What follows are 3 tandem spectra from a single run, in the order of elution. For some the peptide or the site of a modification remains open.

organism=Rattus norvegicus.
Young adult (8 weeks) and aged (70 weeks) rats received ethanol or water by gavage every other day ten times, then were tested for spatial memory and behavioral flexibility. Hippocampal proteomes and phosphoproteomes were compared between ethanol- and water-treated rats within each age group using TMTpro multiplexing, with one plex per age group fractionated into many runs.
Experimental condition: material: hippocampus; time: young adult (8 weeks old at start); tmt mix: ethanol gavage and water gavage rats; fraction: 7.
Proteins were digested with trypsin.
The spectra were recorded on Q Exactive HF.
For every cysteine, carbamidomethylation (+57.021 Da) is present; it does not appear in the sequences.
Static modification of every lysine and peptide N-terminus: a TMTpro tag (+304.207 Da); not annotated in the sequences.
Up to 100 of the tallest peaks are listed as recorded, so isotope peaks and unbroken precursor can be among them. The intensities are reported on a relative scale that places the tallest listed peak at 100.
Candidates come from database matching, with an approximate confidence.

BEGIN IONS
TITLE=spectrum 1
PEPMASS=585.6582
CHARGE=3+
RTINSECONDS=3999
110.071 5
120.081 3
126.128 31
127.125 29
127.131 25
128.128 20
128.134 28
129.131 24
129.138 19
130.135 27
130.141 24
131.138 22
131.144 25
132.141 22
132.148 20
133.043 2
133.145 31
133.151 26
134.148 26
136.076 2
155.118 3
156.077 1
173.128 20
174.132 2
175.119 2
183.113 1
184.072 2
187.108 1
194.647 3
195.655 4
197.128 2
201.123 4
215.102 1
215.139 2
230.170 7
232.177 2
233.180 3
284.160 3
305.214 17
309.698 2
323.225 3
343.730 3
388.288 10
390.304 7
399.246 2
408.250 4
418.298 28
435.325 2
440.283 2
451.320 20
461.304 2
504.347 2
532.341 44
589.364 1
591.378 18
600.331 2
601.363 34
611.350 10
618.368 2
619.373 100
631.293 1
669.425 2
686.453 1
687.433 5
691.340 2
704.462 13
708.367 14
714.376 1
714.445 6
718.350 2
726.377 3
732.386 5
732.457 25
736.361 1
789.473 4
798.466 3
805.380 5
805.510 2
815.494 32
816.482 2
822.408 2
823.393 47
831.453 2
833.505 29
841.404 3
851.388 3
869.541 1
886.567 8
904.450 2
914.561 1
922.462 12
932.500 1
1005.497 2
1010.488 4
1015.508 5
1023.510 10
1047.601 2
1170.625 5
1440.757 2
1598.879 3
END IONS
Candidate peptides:
1. INSITVDN[Ammonia-loss]CK (prob. 90%)
Fragment assignments: y1+ = 451.320, y2+ = 611.350, y3+ = 708.367, y4+ = 823.393, y5+ = 922.462, y6+ = 1023.510, b1+ = 418.298, b2+ = 532.341, b3+ = 619.373, b4+ = 732.457, b5+ = 833.505, b7+ = 1047.601, y3-NH3+ = 691.340, y4-H2O+ = 805.380, y5-H2O+ = 904.450, y6-H2O+ = 1005.497, b3-H2O+ = 601.363, b4-H2O+ = 714.445, b5-H2O+ = 815.494, b5-NH3+ = 816.482, b6-H2O+ = 914.561, a1+ = 390.304, a2+ = 504.347, a3+ = 591.378, a4+ = 704.462, a5+ = 805.510, int. SI-CO = 173.128, int. SI-H2O = 183.113, int. VD-CO = 187.108, int. IT-H2O = 197.128, int. SI = 201.123, int. VD = 215.102, int. IT = 215.139, immonium C(cam) = 133.043, intact tag = 305.214, reporter ion = 126.128, reporter ion = 127.125, reporter ion = 127.131, reporter ion = 128.128, reporter ion = 128.134, reporter ion = 129.131, reporter ion = 129.138, reporter ion = 130.135, reporter ion = 130.141, reporter ion = 131.138, reporter ion = 131.144, reporter ion = 132.141, reporter ion = 132.148, reporter ion = 133.145, reporter ion = 133.151, reporter ion = 134.148, int. SI-CO iso1 = 174.132

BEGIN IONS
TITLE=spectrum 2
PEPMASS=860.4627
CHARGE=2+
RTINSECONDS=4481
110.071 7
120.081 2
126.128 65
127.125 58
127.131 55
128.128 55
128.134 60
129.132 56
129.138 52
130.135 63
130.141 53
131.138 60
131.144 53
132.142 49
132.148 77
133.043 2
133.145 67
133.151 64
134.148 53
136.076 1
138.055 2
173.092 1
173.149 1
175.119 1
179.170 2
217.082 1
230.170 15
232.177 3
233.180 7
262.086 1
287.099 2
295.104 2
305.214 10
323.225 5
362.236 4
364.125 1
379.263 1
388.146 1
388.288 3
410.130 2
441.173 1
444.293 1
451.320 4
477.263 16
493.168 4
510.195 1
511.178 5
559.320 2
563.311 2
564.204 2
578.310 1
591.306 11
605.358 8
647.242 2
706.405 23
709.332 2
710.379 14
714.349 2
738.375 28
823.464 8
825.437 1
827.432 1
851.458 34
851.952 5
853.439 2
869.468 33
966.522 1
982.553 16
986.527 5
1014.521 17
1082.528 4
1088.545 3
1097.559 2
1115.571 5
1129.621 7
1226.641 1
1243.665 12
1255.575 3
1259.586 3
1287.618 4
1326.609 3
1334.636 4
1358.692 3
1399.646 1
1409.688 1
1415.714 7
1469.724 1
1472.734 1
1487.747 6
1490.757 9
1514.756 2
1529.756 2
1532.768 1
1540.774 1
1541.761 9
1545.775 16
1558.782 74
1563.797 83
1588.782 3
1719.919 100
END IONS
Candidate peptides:
1. GDNFLYTN[Ammonia-loss]GK (prob. 75%)
Fragment assignments: y1+ = 451.320, y3+ = 605.358, y4+ = 706.405, y5+ = 869.468, y6+ = 982.553, y7+ = 1129.621, y8+ = 1243.665, y9+ = 1358.692, b1+ = 362.236, b2+ = 477.263, b3+ = 591.306, b4+ = 738.375, b5+ = 851.458, b6+ = 1014.521, b7+ = 1115.571, y8-NH3+ = 1226.641, b7-H2O+ = 1097.559, a3+ = 563.311, a4+ = 710.379, a5+ = 823.464, a6+ = 986.527, precursor+ = 1719.919, immonium F = 120.081, immonium Y = 136.076, intact tag = 305.214, reporter ion = 126.128, reporter ion = 127.125, reporter ion = 127.131, reporter ion = 128.128, reporter ion = 128.134, reporter ion = 129.132, reporter ion = 129.138, reporter ion = 130.135, reporter ion = 130.141, reporter ion = 131.138, reporter ion = 131.144, reporter ion = 132.142, reporter ion = 132.148, reporter ion = 133.145, reporter ion = 133.151, reporter ion = 134.148

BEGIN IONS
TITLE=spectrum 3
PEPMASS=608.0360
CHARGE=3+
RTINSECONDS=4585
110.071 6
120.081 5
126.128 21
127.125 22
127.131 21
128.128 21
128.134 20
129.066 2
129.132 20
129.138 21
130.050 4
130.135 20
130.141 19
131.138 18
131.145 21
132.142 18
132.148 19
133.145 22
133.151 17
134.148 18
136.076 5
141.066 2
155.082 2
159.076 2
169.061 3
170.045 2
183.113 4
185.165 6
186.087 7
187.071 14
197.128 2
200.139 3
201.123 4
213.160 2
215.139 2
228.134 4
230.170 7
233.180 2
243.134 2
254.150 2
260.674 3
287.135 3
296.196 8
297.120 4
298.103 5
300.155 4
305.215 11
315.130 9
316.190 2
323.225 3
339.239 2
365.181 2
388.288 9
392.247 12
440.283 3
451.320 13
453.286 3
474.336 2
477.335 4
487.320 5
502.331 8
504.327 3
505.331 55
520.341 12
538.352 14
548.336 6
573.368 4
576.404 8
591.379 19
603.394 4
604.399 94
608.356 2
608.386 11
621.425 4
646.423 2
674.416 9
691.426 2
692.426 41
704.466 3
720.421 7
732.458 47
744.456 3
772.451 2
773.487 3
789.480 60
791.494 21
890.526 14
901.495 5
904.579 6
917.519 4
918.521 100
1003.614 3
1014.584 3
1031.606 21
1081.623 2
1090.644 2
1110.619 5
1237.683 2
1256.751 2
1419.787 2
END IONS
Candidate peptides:
1. SLVQGELVTAS[Dehydrated]K (prob. 85%)
Fragment assignments: y1+ = 451.320, y2+ = 520.341, y2++ = 260.674, y3+ = 591.379, y3++ = 296.196, y4+ = 692.426, y5+ = 791.494, y6+ = 904.579, y8+ = 1090.644, b1+ = 392.247, b2+ = 505.331, b3+ = 604.399, b4+ = 732.458, b5+ = 789.480, b6+ = 918.521, b7+ = 1031.606, y2-H2O+ = 502.331, y3-H2O+ = 573.368, y4-H2O+ = 674.416, y5-H2O+ = 773.487, b2-H2O+ = 487.320, b5-NH3+ = 772.451, b6-NH3+ = 901.495, b7-NH3+ = 1014.584, a2+ = 477.335, a3+ = 576.404, a4+ = 704.466, a6+ = 890.526, a7+ = 1003.614, int. AS[Dehydrated] = 141.066, int. GE-CO = 159.076, int. GE-H2O = 169.061, int. VT-H2O = 183.113, int. LV-CO = 185.165, int. QG = 186.087, int. GE = 187.071, int. VQ-CO = 200.139, int. VT = 201.123, int. LV = 213.160, int. EL-CO = 215.139, int. VQ = 228.134, int. EL = 243.134, int. QGE-H2O = 297.120, int. GEL = 300.155, int. QGE = 315.130, intact tag = 305.215, reporter ion = 126.128, reporter ion = 127.125, reporter ion = 127.131, reporter ion = 128.128, reporter ion = 128.134, reporter ion = 129.132, reporter ion = 129.138, reporter ion = 130.135, reporter ion = 130.141, reporter ion = 131.138, reporter ion = 131.145, reporter ion = 132.142, reporter ion = 132.148, reporter ion = 133.145, reporter ion = 133.151, reporter ion = 134.148